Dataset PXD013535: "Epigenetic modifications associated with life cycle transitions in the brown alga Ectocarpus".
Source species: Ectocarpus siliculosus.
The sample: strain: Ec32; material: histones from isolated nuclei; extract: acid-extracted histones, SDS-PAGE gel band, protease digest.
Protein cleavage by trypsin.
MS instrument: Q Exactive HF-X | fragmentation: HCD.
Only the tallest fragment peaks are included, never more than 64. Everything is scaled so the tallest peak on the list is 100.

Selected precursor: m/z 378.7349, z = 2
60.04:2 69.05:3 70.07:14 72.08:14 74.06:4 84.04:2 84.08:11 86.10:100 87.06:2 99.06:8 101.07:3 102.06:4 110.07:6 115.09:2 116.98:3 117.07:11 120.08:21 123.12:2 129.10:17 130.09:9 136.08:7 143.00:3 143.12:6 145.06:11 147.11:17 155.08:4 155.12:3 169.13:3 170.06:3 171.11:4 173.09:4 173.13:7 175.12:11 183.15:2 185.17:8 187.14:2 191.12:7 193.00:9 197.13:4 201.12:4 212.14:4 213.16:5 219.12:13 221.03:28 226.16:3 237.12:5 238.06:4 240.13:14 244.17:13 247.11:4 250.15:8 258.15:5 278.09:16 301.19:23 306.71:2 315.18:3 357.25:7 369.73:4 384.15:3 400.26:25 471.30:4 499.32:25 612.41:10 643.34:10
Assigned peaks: y1 +K = 147.11, y2 +P = 244.17, y3 +G = 301.19, y4 +V = 400.26, y5 +V = 499.32, y6 +L = 612.41, y6++ = 306.71, b2 +GS = 145.06, b3 +L = 258.15, y1-H2O = 129.10, y1-NH3 = 130.09, y2-H2O = 226.16, b3-H2O = 240.13, a2 = 117.07, precursor-H2O++ = 369.73, int. GP = 155.08, int. SL-CO = 173.13, int. LV-CO = 185.17, int. SL = 201.12, int. LV = 213.16, immonium S = 60.04, immonium P = 70.07, immonium V = 72.08, immonium K-NH3 = 84.08, immonium L/I = 86.10
Call: GSLVVGPK [confident]
Elemental formula: C34H61N9O10 | Calculated mass: 755.4541 Da | Precursor error: +1.5 ppm | Backbone bonds with an ion: 6 of 7 | Precursor neutral mass: 755.455 Da | Order not shown by the fragments: G1-S2